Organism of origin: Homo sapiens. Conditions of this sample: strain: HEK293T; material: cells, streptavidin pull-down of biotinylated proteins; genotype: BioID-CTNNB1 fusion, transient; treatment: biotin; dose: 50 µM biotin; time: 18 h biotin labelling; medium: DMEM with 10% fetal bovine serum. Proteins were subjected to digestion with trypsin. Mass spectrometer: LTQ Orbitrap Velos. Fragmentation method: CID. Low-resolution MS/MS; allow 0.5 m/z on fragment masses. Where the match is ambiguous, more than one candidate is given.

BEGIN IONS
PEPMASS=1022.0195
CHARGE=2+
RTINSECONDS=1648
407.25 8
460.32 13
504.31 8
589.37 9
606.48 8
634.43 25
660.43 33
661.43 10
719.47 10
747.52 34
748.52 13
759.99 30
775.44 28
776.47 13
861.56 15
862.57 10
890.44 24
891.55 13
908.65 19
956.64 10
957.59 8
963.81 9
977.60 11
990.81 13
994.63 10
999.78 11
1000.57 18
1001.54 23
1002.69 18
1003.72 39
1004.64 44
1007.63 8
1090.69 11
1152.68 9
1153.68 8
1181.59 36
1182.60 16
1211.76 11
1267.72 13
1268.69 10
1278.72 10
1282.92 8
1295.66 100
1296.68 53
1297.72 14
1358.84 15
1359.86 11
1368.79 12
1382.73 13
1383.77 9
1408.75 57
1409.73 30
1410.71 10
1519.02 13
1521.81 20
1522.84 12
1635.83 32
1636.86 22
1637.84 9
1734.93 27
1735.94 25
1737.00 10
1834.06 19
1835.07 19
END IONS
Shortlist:
1. HAVVNLINYQDDAELATR at M+1 (85%)
Modified residues: none; Elemental formula: C88H140N26O30; Monoisotopic mass: 2041.0229 Da; Intensity explained: 73%; Bonds covered: 12 of 17; Species: Homo sapiens; Measured neutral mass: 2042.024 Da (M+1 peak)
Ions assigned: 407.25: b4 | 460.32: y4 | 504.31: b5-NH3 | 589.37: y5 | 606.48: a6 | 634.43: b6 | 660.43: y6 | 661.43: y6 iso1 | 719.47: a7 | 747.52: b7 | 748.52: b7 iso1 | 775.44: y7 | 776.47: y7 iso1 | 861.56: b8 | 862.57: b8 iso1 | 890.44: y8 | 891.55: y8 iso1 | 908.65: y16-H2O 2+ | 1000.57: y9-H2O | 1001.54: y9-NH3 | 1002.69: y9-NH3 iso1 | 1007.63: b9-NH3 | 1152.68: b10 | 1181.59: y10 | 1182.60: y10 iso1 | 1267.72: b11 | 1268.69: b11 iso1 | 1295.66: y11 | 1296.68: y11 iso1 | 1382.73: b12 | 1383.77: b12 iso1 | 1408.75: y12 | 1409.73: y12 iso1 | 1521.81: y13 | 1522.84: y13 iso1 | 1635.83: y14 | 1636.86: y14 iso1 | 1734.93: y15 | 1735.94: y15 iso1 | 1834.06: y16 | 1835.07: y16 iso1